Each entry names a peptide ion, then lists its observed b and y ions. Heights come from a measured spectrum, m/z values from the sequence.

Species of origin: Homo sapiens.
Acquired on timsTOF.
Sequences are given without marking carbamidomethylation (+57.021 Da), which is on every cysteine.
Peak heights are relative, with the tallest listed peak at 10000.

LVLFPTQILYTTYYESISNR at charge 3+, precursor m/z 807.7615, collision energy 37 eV
	213.16[2212] [b2]
	289.16[4231] [y2]
	326.24[5146] [b3]
	376.19[2981] [y3]
	434.71[4951] [y7^2]
	473.31[4326] [b4]
	489.28[4087] [y4]
	566.77[3269] [y9^2]
	570.36[2307] [b5]
	576.31[3511] [y5]
	617.29[3125] [y10^2]
	671.41[2163] [b6]
	705.35[10000] [y6]
	799.47[3845] [b7]
	868.42[6729] [y7]
	875.94[5625] [y14^2]
	912.56[2115] [b8]
	974.99[1587] [y16^2]
	1025.64[2693] [b9]
	1031.48[4136] [y8]
	1048.52[5000] [y17^2]
	1105.06[2788] [y18^2]
	1132.53[2981] [y9]
	1188.70[3511] [b10]
	1233.57[6201] [y10]
	1390.80[2212] [b12]
	1396.64[2739] [y11]

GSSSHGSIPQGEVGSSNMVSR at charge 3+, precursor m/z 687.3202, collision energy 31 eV
	405.69[7231] [b9^2]
	456.18[3125] [b5]
	492.26[2142] [y4]
	498.23[10000] [b11^2]
	562.75[4688] [b12^2]
	606.30[3706] [y5]
	612.29[8838] [b13^2]
	674.32[6831] [y13^2]
	684.31[4731] [b15^2]
	693.33[1205] [y6]
	713.32[4375] [b8]
	780.37[5225] [y7]
	810.37[1205] [b9]
	837.39[1741] [y8]
	850.37[3572] [b18^2]
	936.46[3928] [y9]
	938.43[1608] [b10]
	1065.50[2856] [y10]
	1122.52[1964] [y11]
	1124.50[2590] [b12]
	1223.57[1741] [b13]
	1250.58[1339] [y12]

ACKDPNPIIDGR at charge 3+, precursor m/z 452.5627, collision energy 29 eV
	232.14[6372] [y2]
	335.70[4888] [y6^2]
	343.65[5112] [b6^2]
	347.17[3147] [y3]
	360.17[1555] [b3]
	460.25[10000] [y4]
	475.20[6592] [b4]
	572.25[3333] [b5]
	573.34[3372] [y5]
	670.39[5371] [y6]
	686.29[7109] [b6]
	784.43[3630] [y7]
	881.48[2407] [y8]

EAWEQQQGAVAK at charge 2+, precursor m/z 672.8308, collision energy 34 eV
	317.22[8750] [y3]
	387.17[4514] [b3]
	445.28[7432] [y5]
	516.21[5210] [b4]
	573.34[10000] [y6]
	644.27[5488] [b5]
	701.39[3057] [y7]
	772.33[4167] [b6]
	829.45[8960] [y8]
	900.38[3057] [b7]
	957.41[7915] [b8]
	958.50[8403] [y9]
	1127.51[2568] [b10]
	1144.57[9238] [y10]

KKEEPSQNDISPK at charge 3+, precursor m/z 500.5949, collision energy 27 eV
	244.17[3250] [y2]
	258.14[2961] [b4^2]
	331.20[4585] [y3]
	350.19[1263] [b6^2]
	386.24[2671] [b3]
	401.21[2708] [y7^2]
	414.22[3467] [b7^2]
	444.28[4006] [y4]
	471.24[3826] [b8^2]
	493.25[4006] [y9^2]
	515.28[5381] [b4]
	528.75[5850] [b9^2]
	559.31[4368] [y5]
	585.29[3320] [b10^2]
	612.34[2274] [b5]
	628.81[3936] [b11^2]
	673.35[10000] [y6]
	677.34[4692] [b12^2]
	686.34[4692] [y12^2]
	699.37[2815] [b6]
	801.41[6172] [y7]
	827.43[2094] [b7]
	888.44[1877] [y8]
	941.47[1660] [b8]
	985.49[1841] [y9]
	1056.50[2202] [b9]
	1114.54[1300] [y10]
	1169.58[1588] [b10]